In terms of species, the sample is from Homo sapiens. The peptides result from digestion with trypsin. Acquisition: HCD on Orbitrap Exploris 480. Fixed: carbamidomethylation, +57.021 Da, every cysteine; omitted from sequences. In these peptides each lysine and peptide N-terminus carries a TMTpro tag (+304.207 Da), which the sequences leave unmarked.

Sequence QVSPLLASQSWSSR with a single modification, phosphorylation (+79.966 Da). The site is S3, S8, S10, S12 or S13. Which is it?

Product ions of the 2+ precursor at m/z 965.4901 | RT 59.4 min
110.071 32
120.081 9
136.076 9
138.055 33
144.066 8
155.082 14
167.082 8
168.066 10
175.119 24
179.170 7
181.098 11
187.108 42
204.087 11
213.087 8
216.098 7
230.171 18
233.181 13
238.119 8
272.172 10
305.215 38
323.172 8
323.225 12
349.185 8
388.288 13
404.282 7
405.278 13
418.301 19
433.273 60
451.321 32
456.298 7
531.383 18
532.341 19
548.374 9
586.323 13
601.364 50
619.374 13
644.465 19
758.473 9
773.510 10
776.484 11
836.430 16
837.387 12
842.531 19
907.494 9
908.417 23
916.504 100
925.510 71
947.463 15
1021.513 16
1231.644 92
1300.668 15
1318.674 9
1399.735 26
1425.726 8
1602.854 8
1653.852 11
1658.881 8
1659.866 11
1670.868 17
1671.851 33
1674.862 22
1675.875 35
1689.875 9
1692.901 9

The observation of y8 at 908.417, y9 at 1021.513 and y11 at 1231.644 is consistent with S3 and inconsistent with S8. The site that agrees with y8 at 908.417, y9 at 1021.513 and y11 at 1231.644 is S3 and not S10. When tested against y8 at 908.417, y9 at 1021.513 and y11 at 1231.644, the placement at S3 holds and the placement at S12 does not. The site is S3: QVS[+79.9663]PLLASQSWSSR.

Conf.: 0.99
Fragment ions: 175.119 y1 | 305.215 cleaved tag | 349.185 y3 | 405.278 a1 | 433.273 b1 | 532.341 b2 | 601.364 b3-H3PO4 | 837.387 y7 | 908.417 y8 | 916.504 prec-H3PO4++ | 1021.513 y9 | 1231.644 y11 | 1300.668 y12-H3PO4 | 1399.735 y13-H3PO4